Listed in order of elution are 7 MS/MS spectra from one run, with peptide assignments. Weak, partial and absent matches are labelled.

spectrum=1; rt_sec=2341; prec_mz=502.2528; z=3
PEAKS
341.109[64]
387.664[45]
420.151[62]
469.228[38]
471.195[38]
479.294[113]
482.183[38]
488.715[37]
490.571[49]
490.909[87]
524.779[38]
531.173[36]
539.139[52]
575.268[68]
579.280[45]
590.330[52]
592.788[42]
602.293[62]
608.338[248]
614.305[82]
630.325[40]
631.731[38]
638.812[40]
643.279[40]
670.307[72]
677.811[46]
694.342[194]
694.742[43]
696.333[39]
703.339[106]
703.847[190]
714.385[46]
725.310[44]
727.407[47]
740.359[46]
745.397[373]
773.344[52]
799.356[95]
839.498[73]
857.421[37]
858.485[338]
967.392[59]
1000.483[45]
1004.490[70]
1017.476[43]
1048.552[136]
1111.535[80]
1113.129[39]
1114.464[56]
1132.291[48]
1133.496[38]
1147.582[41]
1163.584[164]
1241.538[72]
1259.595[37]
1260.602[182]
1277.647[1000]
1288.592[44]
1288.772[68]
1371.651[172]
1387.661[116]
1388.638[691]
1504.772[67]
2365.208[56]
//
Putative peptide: VQNDW(kyn)LHEGFKK
Certainty: highly likely
Matched intensity: 59%
Species: Homo sapiens
Order not fixed by the main ion series: G9-K12
Assignments: 420.151 -> int. NDW(kyn) | 469.228 -> y11 3+ | 471.195 -> int. HEGF | 479.294 -> y4 | 524.779 -> y8 2+ | 590.330 -> y5-H2O | 608.338 -> y5 | 694.342 -> y11-H2O 2+ | 703.339 -> y11 2+ | 745.397 -> y6 | 858.485 -> y7 | 1048.552 -> y8 | 1163.584 -> y9 | 1259.595 -> y10-H2O | 1260.602 -> y10-NH3 | 1277.647 -> y10 | 1387.661 -> y11-H2O | 1388.638 -> y11-NH3

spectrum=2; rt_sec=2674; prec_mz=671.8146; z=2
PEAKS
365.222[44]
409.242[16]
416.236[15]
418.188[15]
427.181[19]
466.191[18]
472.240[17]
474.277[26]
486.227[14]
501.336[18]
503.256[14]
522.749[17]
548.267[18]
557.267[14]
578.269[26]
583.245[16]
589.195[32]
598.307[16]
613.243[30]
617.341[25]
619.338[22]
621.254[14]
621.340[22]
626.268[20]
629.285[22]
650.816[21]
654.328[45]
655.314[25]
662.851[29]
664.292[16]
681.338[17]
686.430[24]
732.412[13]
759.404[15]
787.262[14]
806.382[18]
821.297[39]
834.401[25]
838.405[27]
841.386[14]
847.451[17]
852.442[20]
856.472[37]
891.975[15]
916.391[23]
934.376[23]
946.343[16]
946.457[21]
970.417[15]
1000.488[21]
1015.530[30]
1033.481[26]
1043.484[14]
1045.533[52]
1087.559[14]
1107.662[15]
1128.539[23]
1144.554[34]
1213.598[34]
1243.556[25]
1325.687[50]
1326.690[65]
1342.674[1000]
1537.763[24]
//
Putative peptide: VDEM(ox)SQDIVKY
Certainty: more likely than not
Assignments: 409.242 -> y3 | 427.181 -> b4-CH4SO | 619.338 -> y5-H2O | 821.297 -> b7 | 852.442 -> y7 | 934.376 -> b8 | 1128.539 -> y9 | 1243.556 -> y10

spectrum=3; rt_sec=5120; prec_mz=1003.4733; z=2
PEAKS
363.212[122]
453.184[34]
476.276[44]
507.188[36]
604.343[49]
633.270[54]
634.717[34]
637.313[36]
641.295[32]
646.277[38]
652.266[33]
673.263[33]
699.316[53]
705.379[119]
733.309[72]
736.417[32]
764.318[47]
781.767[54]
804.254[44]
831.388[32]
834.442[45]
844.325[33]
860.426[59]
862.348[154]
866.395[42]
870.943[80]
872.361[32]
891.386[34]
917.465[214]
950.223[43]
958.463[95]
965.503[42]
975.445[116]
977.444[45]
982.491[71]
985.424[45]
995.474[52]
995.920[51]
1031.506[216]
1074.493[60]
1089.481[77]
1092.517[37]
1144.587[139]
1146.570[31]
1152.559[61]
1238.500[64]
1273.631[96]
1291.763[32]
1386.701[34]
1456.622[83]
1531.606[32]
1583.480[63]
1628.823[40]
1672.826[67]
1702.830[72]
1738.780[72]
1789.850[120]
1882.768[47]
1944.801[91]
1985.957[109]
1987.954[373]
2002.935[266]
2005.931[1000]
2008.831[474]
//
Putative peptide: DTANW(diox)LEINPDTGAISTR
Certainty: highly likely
Matched intensity: 42%
Species: Homo sapiens
Order not fixed by the main ion series: D1-T2, A3-W5, P10-D11, G13-A14, I15-R18
Assignments: 476.276 -> y4 | 604.343 -> y6 | 637.313 -> y12 2+ | 705.379 -> y7 | 733.309 -> b6 | 844.325 -> b7-H2O | 862.348 -> b7 | 917.465 -> y9 | 975.445 -> b8 | 1031.506 -> y10 | 1089.481 -> b9 | 1144.587 -> y11 | 1273.631 -> y12 | 1386.701 -> y13 | 1789.850 -> y16 | 2005.931 -> p

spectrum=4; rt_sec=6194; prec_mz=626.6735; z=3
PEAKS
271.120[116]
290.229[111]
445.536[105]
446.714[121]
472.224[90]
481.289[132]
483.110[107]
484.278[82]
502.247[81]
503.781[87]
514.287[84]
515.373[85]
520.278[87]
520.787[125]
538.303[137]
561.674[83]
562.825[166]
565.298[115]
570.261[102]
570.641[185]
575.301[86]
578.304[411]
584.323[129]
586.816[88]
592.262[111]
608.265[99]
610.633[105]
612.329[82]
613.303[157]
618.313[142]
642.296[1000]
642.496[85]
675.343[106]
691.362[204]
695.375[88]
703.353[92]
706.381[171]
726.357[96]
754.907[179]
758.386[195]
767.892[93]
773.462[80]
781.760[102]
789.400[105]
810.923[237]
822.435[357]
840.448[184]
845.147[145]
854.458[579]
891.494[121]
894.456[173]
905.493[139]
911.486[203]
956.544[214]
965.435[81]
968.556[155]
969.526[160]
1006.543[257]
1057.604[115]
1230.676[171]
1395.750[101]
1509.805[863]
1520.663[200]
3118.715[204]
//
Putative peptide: QIQELVEAIVLPM(ox)NHK
Certainty: less likely
Assignments: 472.224 -> int. LPM(ox)N | 484.278 -> y8 2+ | 575.301 -> y10-H2O 2+ | 578.304 -> y5-CH4SO | 584.323 -> y10 2+ | 612.329 -> b5 | 642.296 -> y5 | 754.907 -> y13 2+ | 822.435 -> b7-H2O | 840.448 -> b7 | 854.458 -> y7 | 894.456 -> b8-NH3 | 911.486 -> b8 | 1006.543 -> b9-H2O

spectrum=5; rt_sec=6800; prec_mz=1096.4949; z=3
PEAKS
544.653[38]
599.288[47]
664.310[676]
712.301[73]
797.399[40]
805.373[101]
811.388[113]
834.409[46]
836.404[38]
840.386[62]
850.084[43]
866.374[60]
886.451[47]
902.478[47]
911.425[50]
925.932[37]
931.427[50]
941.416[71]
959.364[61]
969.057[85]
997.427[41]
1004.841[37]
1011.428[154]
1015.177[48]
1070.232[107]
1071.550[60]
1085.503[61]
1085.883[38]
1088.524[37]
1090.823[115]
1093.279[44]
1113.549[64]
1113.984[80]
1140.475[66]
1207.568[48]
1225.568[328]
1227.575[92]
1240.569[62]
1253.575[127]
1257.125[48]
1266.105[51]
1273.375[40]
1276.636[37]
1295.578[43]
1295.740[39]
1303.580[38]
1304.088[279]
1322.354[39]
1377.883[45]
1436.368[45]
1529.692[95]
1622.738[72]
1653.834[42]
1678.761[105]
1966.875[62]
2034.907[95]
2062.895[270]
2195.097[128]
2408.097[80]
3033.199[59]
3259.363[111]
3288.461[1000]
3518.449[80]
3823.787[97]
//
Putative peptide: KSDLFQDDLYPDTAGPEAALEAEEW(ox)FEGK
Certainty: less likely
Assignments: 664.310 -> y5-H2O | 805.373 -> b14 2+ | 811.388 -> y14 2+ | 834.409 -> b7 | 925.932 -> y17 2+ | 931.427 -> b8-H2O | 1011.428 -> y8 | 1090.823 -> p-NH3 3+ | 1140.475 -> y9 | 1207.568 -> b10-H2O | 1225.568 -> b10 | 1227.575 -> y22 2+ | 1253.575 -> y10 | 1303.580 -> b24 2+ | 1678.761 -> y15 | 2034.907 -> b19 | 2062.895 -> y19

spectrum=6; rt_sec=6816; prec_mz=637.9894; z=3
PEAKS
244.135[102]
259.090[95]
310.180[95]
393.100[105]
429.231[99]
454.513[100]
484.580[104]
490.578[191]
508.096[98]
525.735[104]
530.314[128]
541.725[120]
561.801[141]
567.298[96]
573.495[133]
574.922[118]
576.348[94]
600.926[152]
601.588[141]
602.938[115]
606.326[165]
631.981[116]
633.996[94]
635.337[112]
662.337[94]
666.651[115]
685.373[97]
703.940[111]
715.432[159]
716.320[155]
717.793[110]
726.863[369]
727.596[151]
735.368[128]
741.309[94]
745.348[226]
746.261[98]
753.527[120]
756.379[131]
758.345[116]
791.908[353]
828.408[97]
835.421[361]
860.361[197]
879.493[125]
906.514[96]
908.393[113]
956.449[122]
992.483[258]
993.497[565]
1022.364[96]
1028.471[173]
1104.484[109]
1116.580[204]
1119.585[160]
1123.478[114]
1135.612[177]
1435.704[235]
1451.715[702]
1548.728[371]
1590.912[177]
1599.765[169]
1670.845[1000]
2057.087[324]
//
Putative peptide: EISLW(ox)FKPEELVDYK
Certainty: about even
Assignments: 310.180 -> y2 | 631.981 -> p-H2O 3+ | 726.863 -> y11-NH3 2+ | 735.368 -> y11 2+ | 791.908 -> y12 2+ | 835.421 -> y13 2+ | 992.483 -> y8 | 1451.715 -> y11-H2O

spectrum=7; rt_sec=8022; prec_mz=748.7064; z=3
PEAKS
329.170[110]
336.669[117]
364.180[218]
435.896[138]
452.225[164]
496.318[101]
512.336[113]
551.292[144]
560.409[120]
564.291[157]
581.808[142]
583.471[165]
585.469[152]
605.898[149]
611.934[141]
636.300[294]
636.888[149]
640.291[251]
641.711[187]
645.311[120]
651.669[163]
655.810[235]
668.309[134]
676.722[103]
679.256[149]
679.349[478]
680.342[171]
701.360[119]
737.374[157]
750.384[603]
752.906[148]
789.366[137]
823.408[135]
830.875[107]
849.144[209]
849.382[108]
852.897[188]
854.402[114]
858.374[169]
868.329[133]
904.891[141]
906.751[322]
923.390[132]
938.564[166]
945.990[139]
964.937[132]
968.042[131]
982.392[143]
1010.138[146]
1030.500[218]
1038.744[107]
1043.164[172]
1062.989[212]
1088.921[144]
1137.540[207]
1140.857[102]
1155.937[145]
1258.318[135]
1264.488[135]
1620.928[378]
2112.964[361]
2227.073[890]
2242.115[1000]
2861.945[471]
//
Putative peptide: ALLELQLEPEELYQTFQR with an aluminium ion in place of three protons (+23.958 Da) (unlocalised)
Certainty: about even
Assignments: 551.292 -> y4 | 564.291 -> b5 | 655.810 -> y10 2+ | 679.349 -> y5 | 964.937 -> y15-H2O 2+ | 1030.500 -> y16 2+

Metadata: The sample derives from Homo sapiens. Biopsies lysed in HEN buffer with NBF-Cl; persulfidated proteins enriched (dimedone-based switch) or total proteome after methanol/chloroform precipitation; trypsin digestion, HLB desalting; nanoLC C18 gradient, timsTOF Pro 2 PASEF DDA; PEAKS Online. Conditions of this sample: material: esophageal biopsy. The proteins underwent trypsin digestion. What were the spectra measured on? timsTOF Pro 2.